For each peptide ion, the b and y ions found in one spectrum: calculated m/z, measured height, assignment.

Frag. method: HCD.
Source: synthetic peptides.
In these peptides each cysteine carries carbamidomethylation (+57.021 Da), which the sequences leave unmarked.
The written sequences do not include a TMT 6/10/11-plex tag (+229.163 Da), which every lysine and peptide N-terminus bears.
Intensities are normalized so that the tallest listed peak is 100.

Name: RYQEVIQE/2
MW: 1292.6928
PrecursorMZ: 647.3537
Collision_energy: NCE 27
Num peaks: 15
148.0604 3 y1
276.1190 25 y2
386.2713 3 b1
389.2031 7 y3
403.7216 14 b4++
453.2558 21 b5++
488.2715 1 y4
509.7978 42 b6++
549.3347 1 b2
573.8271 100 b7++
677.3932 3 b3
806.4358 7 b4
905.5042 13 b5
1018.5883 25 b6
1146.6469 2 b7

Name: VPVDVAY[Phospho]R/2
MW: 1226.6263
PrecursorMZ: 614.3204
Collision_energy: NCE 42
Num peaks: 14
175.1190 58 y1
329.2386 100 b1
418.1486 7 y2
426.2914 3 b2
450.2048 1 y7++
489.1857 10 y3
525.3598 4 b3
588.2542 72 y4
640.3867 35 b4
703.2811 14 y5
739.4551 7 b5
802.3495 6 y6
810.4922 5 b6
899.4023 60 y7

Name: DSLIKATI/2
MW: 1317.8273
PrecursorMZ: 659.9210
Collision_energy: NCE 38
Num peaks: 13
233.1496 5 y2
345.1971 79 b1
432.2292 52 b2
508.3312 98 b5++
543.8498 90 b6++
545.3132 100 b3
594.3737 66 b7++
658.3973 84 b4
661.4446 63 y4
774.5287 29 y5
887.6127 13 y6
974.6448 33 y7
1015.6552 3 b5

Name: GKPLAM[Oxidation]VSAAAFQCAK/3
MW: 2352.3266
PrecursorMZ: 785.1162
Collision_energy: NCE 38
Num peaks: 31
287.1917 5 b1
304.1754 3 y3++
322.7284 19 b2++
368.2047 2 y4++
371.2548 2 b3++
376.2757 77 y1
427.7968 36 b4++
441.7389 2 y5++
447.3128 68 y2
463.3154 100 b5++
536.8331 70 b6++
586.3673 29 b7++
607.3435 92 y3
629.8833 49 b8++
644.4496 23 b2
665.4019 33 b9++
700.9204 35 b10++
735.4021 44 y4
736.4390 23 b11++
741.5023 2 b3
809.9732 1 b12++
854.5864 7 b4
882.4705 40 y5
925.6235 11 b5
953.5076 25 y6
1024.5447 15 y7
1072.6589 3 b6
1095.5818 9 y8
1171.7273 1 b7
1182.6139 10 y9
1281.6823 3 y10

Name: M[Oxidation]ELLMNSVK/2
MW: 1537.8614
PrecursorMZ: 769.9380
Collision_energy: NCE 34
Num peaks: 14
376.2757 100 y1
377.2056 17 b1
475.3441 23 y2
506.2482 27 b2
562.3762 30 y3
619.3323 19 b3
676.4191 41 y4
732.4163 26 b4
807.4596 62 y5
863.4568 15 b5
920.5436 41 y6
977.4998 10 b6
1033.6277 20 y7
1162.6703 23 y8

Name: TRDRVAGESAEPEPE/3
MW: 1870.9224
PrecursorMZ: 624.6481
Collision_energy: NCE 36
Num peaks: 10
148.0604 2 y1
245.1132 100 y2
471.2086 1 y4
557.8120 3 b8++
601.3279 1 b9++
602.3459 3 b3
636.8466 5 b10++
701.3678 33 b11++
749.8942 5 b12++
814.4155 40 b13++

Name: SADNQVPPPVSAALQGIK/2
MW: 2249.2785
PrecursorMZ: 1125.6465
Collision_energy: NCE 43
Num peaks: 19
317.2022 17 b1
376.2757 43 y1
388.2393 12 b2
489.3598 10 y2
503.2663 72 b3
546.3813 30 y3
617.3092 51 b4
655.4057 4 y11++
674.4398 16 y4
745.3678 100 b5
787.5239 13 y5
844.4362 30 b6
858.5610 10 y6
929.5981 5 y7
941.4890 3 b7
1016.6302 11 y8
1212.7513 9 y10
1309.8041 10 y11
1406.8568 12 y12

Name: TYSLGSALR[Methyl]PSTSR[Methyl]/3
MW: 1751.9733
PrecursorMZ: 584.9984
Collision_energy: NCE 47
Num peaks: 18
189.1346 100 y1
276.1666 8 y2
281.1532 5 y5++
331.2179 30 b1
377.2143 8 y3
458.2722 4 y8++
464.2463 19 y4
494.2812 27 b2
561.2991 86 y5
581.3132 50 b3
586.8409 3 y11++
630.3569 3 y12++
694.3973 13 b4
711.8886 5 y13++
751.4188 23 b5
838.4508 22 b6
909.4879 9 b7
1002.5691 2 y9

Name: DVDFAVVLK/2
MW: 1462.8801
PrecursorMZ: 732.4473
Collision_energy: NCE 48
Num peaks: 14
345.1971 76 b1
376.2757 53 y1
444.2656 15 b2
453.3047 5 y6++
489.3598 23 y2
559.2925 100 b3
588.4282 12 y3
687.4966 4 y4
706.3609 40 b4
758.5338 1 y5
777.3980 45 b5
876.4664 13 b6
905.6022 2 y6
975.5349 2 b7

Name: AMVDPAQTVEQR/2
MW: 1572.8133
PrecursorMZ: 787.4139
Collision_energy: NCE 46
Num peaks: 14
175.1190 46 y1
301.2073 79 b1
303.1775 47 y2
432.2478 56 b2
531.3162 22 b3
632.3362 5 y5
646.3431 100 b4
743.3959 6 b5
760.3948 2 y6
814.4330 14 b6
831.4319 4 y7
928.4847 53 y8
942.4916 3 b7
1043.5393 2 b8

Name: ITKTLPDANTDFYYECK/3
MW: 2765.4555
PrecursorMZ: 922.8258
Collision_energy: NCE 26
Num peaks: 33
343.2543 29 b1
376.2757 23 y1
401.2836 9 b3++
444.3019 5 b2
451.8074 35 b4++
508.3494 69 b5++
536.3064 49 y2
556.8758 2 b6++
614.3893 100 b7++
649.9078 14 b8++
665.3490 41 y3
706.9293 24 b9++
757.4531 12 b10++
801.5599 7 b3
814.9666 88 b11++
828.4123 60 y4
888.5009 26 b12++
970.0325 13 b13++
991.4756 36 y5
1015.6916 21 b5
1051.5642 4 b14++
1116.0854 3 b15++
1138.5441 32 y6
1212.6115 4 y16++
1227.7712 8 b7
1253.5710 13 y7
1354.6187 9 y8
1412.8513 3 b9
1468.6616 4 y9
1539.6987 16 y10
1628.9259 4 b11
1654.7257 2 y11
1751.7784 14 y12